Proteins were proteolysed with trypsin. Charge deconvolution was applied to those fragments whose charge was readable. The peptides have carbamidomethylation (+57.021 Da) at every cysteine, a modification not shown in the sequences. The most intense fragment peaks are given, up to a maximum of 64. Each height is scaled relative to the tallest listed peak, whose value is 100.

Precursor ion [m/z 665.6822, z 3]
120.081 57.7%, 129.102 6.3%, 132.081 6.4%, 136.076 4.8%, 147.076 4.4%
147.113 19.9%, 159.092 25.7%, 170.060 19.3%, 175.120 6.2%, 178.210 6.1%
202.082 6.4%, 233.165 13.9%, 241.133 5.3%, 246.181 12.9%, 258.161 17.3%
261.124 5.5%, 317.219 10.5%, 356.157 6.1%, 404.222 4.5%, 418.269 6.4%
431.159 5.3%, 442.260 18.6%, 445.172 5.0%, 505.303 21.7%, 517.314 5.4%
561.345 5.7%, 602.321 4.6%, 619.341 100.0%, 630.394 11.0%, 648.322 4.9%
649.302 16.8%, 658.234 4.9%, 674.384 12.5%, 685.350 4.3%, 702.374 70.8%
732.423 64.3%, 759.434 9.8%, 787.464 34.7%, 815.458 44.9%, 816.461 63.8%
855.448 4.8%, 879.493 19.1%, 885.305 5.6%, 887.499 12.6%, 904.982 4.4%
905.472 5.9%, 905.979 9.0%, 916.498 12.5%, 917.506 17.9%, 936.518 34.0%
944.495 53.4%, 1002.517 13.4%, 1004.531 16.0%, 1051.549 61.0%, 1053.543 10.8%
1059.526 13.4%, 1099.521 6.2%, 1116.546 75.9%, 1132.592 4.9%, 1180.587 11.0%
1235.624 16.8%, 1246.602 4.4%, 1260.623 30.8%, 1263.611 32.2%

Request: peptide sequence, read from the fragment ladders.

Neutral mass 1994.025 Da (precursor m/z 665.6822, 3+).

With water plus a proton (19.018) as the starting point, the y ladder from the C-terminus reads:
y1 147.113: +128.095 = K
y2 246.181: +99.068 = V
y3 317.219: +71.038 = A
y4 418.269: +101.050 = T
y5 505.303: +87.034 = S
y6 619.341: +114.038 = N
y7 732.423: +113.082 = L/I
y8 879.493: +147.070 = F
y9 936.518: +57.025 = G
y10 1051.549: +115.031 = tentatively D
y11 1180.587: +129.038 = E
Whole peptide (MH+) minus the last y ion: 814.45 = unidentified residues

The b series goes from the N-terminus, and its starting value is a proton (1.007):
b 442.260: +441.253 = unidentified residues
b 702.374: +260.114 = a gap that could be L/I + M(+15.99), or P + Y
b 815.458: +113.084 = L/I
b 944.495: +129.037 = E
b 1059.526: +115.031 = tentatively D
b 1116.546: +57.020 = G
b 1263.611: +147.065 = F

These steps get as far as [441.253][260.114]LE[115.031]GFLNSTAVK, leaving the gaps open. Read L as L or I.

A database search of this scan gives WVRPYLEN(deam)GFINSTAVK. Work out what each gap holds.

The gap of 441.253 is WVR, calculated 441.249.
The gap of 260.114 is PY, calculated 260.116.
The gap of 115.031 is N(deam), calculated 115.027.
Its calculated mass is 1994.026 Da, and the precursor gives 1994.025.

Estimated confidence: 99%
Interpreted peaks: 619.341 [y6] | 1116.546 [b9] | 702.374 [b5] | 732.423 [y7] | 1051.549 [y10] | 120.081 [Imm-F] | 944.495 [b7] | 815.458 [b6] | 787.464 [a6] | 936.518 [y9] | 1263.611 [b10] | 159.092 [Imm-W] | 505.303 [y5] | 147.113 [y1] | 879.493 [y8] | 442.260 [b3] | 258.161 [a2] | 1235.624 [a10] | 1059.526 [b8] | 246.181 [y2] | 1180.587 [y11] | 317.219 [y3] | 418.269 [y4] | 202.082 [int. NS] | 129.102 [y1-H2O] | 1099.521 [b9-NH3] | 261.124 [int. PY] | 855.448 [y15++] | 136.076 [Imm-Y] | 602.321 [y6-NH3] | 904.982 [y16++] | 1246.602 [b10-NH3] | 685.350 [b5-NH3]